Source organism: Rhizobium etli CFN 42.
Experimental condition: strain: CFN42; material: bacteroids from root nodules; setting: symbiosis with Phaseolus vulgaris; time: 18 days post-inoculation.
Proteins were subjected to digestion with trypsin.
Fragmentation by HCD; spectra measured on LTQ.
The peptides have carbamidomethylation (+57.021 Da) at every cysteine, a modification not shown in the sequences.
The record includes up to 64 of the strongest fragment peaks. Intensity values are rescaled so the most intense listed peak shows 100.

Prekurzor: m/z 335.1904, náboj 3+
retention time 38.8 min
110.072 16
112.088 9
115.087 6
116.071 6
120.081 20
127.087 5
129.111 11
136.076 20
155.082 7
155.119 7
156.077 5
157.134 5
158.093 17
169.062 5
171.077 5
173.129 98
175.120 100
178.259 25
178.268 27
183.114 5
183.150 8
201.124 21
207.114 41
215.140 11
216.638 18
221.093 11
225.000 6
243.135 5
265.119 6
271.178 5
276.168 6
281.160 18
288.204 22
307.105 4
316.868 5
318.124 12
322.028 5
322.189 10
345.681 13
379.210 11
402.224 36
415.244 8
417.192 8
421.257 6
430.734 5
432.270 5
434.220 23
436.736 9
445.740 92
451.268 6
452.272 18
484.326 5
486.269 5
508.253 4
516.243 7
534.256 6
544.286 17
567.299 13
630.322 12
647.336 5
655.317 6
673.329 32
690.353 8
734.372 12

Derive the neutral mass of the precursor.
1002.549 Da; that is (m/z − 1.00728) times 3.

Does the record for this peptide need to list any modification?
The answer is no.

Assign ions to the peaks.
- R-NH3 immonium, 112.088
- y1-NH3, 158.093
- a2, 173.129
- y1, 175.120
- b2-H2O, 183.114
- b2, 201.124
- LE-CO internal, 215.140
- y3++, 216.638
- LE internal, 243.135
- y4++, 281.160
- y5++, 345.681
- y6++, 402.224
- y3-NH3, 415.244
- y3, 432.270
- y7-H2O++, 436.736
- y7++, 445.740
- EETR internal, 516.243
- y4-NH3, 544.286
- y5, 690.353

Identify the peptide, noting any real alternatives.
- LSLEETRR | 0.99

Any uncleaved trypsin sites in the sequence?
1 missed, following R7.

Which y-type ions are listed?
y1, y3, y4, y5, y6 and y7.

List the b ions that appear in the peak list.
b2.